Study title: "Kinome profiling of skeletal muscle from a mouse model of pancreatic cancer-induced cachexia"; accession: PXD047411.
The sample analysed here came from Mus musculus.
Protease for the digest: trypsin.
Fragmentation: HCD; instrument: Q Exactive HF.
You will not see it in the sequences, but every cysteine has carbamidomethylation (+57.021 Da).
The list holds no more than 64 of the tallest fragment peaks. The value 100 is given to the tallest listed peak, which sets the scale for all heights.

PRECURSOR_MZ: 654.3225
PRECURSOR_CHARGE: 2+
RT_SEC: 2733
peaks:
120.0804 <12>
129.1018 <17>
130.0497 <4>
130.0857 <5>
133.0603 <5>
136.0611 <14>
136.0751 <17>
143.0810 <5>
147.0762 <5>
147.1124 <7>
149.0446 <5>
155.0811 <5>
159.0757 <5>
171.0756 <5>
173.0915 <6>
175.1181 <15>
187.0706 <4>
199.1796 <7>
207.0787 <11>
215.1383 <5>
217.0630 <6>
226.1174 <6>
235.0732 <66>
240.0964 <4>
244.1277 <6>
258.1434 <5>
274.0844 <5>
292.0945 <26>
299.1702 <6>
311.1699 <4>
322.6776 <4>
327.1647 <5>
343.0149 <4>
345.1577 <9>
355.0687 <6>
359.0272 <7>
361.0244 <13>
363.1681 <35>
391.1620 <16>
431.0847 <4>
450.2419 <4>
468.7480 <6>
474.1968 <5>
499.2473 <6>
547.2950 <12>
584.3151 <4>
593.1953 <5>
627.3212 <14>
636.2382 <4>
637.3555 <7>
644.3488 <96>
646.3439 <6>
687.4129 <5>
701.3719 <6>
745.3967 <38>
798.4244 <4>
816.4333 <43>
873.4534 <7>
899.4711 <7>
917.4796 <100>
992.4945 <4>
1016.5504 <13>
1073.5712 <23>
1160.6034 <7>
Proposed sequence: M[+15.9949]SGVTATPPGAFR
Confidence: near certain, 99%
Alternatives: none
Mods: oxidation on M1; Chemical formula: C56H90N16O18S; Calculated mass: 1306.6340 Da; Share of listed intensity explained: 74%; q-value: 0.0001; Protein's organism: Mus musculus
Fragment assignments: {"y1": 175.1181, "y4": 450.2419, "y5": 547.2950, "y6": 644.3488, "y6++": 322.6776, "y7": 745.3967, "y8": 816.4333, "y9": 917.4796, "y10": 1016.5504, "y11": 1073.5712, "y12": 1160.6034, "b2": 235.0732, "b3": 292.0945, "b4": 391.1620, "y6-NH3": 627.3212, "y8-H2O": 798.4244, "y9-H2O": 899.4711, "b2-CH4SO": 171.0756, "b2-H2O": 217.0630, "b3-H2O": 274.0844, "b4-CH4SO": 327.1647, "b5-H2O": 474.1968, "b6-CH4SO": 499.2473, "a2": 207.0787, "a4": 363.1681, "internal-PG": 155.0811, "internal-TA": 173.0915, "internal-PGA": 226.1174, "internal-SGV": 244.1277, "internal-GVT": 258.1434, "imm(F)": 120.0804}